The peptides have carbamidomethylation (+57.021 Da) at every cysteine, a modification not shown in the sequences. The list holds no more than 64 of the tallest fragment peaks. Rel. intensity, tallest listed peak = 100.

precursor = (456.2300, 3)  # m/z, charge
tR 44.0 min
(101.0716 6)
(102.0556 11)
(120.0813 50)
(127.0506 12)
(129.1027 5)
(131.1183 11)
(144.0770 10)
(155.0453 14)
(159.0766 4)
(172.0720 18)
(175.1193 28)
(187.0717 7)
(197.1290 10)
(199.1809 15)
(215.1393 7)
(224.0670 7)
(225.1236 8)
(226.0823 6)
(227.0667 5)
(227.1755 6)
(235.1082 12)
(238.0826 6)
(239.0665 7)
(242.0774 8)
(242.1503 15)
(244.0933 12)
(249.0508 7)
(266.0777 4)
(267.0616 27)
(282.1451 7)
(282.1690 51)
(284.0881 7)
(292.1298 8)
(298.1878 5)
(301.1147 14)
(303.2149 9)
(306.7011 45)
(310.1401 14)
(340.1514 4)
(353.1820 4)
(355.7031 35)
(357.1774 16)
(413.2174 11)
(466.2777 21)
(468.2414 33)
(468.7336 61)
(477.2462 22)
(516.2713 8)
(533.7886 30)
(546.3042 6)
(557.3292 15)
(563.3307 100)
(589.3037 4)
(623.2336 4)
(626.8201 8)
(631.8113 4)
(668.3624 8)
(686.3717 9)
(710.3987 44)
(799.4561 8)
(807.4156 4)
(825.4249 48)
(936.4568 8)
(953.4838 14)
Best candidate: NGELQDFPYKR (0.99)
Modifications: none
Molecular formula: C61H91N17O19
Calculated monoisotopic mass: 1365.6677 Da
Precursor mass error: +0.3 ppm
Cleavages seen: 10 of 10
Organism: Homo sapiens
Observed mass: 1365.668 Da
Order taken from the database: none
What each peak is:
175.1193	y1
303.2149	y2
466.2777	y3
563.3307	y4
282.1690	y4²⁺
710.3987	y5
355.7031	y5²⁺
825.4249	y6
413.2174	y6²⁺
953.4838	y7
477.2462	y7²⁺
533.7886	y8²⁺
626.8201	y10²⁺
172.0720	b2
301.1147	b3
546.3042	y4-NH3
807.4156	y6-H2O
936.4568	y7-NH3
468.2414	y7-H2O²⁺
468.7336	y7-NH3²⁺
589.3037	y9-H2O²⁺
155.0453	b2-NH3
284.0881	b3-NH3
144.0770	a2
159.0766	int(GE-CO)
187.0717	int(GE)
242.1503	int(LQ)
244.0933	int(QD)
357.1774	int(LQD)
101.0716	imm Q
102.0556	imm E
120.0813	imm F

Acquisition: Sampled organism(s): Homo sapiens. Conditions of this sample: material: bladder tissue; method: LC-MS/MS, Q Exactive HF. The proteins had been digested by trypsin. Peptide fragmentation: HCD.